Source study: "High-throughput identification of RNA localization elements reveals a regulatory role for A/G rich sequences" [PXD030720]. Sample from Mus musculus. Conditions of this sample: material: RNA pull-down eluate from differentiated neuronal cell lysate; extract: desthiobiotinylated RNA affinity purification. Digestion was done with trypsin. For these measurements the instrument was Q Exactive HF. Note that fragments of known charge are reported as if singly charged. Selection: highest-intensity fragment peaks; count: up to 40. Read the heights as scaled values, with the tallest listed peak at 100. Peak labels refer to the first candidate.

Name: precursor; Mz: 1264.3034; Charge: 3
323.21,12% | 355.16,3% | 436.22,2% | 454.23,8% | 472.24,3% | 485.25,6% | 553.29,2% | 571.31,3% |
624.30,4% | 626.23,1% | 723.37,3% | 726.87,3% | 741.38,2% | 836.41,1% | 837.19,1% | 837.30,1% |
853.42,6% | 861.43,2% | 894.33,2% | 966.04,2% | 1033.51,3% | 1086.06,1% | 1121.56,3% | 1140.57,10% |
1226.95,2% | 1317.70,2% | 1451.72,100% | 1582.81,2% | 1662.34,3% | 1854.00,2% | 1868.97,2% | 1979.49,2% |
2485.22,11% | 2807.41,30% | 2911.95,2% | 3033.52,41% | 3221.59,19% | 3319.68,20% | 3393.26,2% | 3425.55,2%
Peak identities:
PPK internal: 323.21
b4-H2O: 355.16
b5-H2O: 454.23
b5: 472.24
y3: 485.25
b6-H2O: 553.29
b6: 571.31
b8-H2O: 741.38
y7: 853.42
y10: 1140.57
y13: 1451.72
y30: 3319.68
ID: EAATVVSTPEPPKPPPQEQWAVPVDVTSPVGDFYR, low, 60%; else other, low, 40%
Precursor neutral mass: 3789.888 Da